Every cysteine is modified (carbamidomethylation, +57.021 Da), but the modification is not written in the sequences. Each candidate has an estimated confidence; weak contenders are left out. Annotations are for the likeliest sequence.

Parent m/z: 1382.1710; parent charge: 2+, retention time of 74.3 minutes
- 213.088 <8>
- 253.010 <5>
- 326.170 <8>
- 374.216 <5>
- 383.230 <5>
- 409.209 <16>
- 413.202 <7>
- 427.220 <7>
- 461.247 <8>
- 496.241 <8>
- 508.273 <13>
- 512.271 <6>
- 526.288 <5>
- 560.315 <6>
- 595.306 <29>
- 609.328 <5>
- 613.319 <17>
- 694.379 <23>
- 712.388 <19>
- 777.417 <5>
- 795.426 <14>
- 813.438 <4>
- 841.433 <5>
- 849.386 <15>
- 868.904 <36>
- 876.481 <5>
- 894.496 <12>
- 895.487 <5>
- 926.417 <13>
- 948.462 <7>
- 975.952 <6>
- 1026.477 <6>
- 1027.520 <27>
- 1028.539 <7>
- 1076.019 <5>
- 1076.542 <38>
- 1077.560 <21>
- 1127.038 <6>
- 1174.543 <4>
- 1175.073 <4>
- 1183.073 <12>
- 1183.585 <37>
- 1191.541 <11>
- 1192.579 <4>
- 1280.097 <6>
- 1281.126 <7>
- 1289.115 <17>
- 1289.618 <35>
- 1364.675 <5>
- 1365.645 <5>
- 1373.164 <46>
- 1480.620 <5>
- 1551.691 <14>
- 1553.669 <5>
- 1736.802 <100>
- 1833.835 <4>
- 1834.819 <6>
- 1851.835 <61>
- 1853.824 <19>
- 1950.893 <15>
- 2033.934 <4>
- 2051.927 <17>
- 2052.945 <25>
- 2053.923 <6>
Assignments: y4 (374.216), y5 (461.247), y6 (560.315), y8 (849.386), y9 (948.462), y10 (1076.542), y14 (1551.691), y16 (1736.802), y16 2+ (868.904), y17 (1851.835), y17 2+ (926.417), y18 (1950.893), y18 2+ (975.952), y19 (2051.927), y19 2+ (1026.477), y20 2+ (1076.019), y22 2+ (1183.073), y24 2+ (1289.115), b5 (512.271), b6 (613.319), b7 (712.388), b8 (813.438), b10 (1027.520), y11-NH3 (1174.543), y17-H2O (1833.835), y17-NH3 (1834.819), y19-H2O (2033.934), y24-H2O 2+ (1280.097), b6-H2O (595.306), b7-H2O (694.379), b8-H2O (795.426), b9-H2O (894.496), prec-H2O 2+ (1373.164), int PD (213.088), int PDL (326.170), int SPDL (413.202), int PDLT (427.220), int PDLTV (526.288), y24 2+ M+1 (1289.618), y19 M+1 (2052.945)
Rank 1: VSPDLTVTVN(deam)GKACEDKVCEVSGAAR
Confidence in the match: 0.99
Modifications: deamidation on N10
Chemical formula: C113H191N33O43S2
Monoisotopic mass: 2762.3215 Da
Matched intensity: 76%
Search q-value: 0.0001
Protein's organism: Nematostella vectensis

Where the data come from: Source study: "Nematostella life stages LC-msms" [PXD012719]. The sample comes from Nematostella vectensis. Enzymatic digestion was performed using trypsin. For these measurements the instrument was Q Exactive and fragmentation was done by HCD.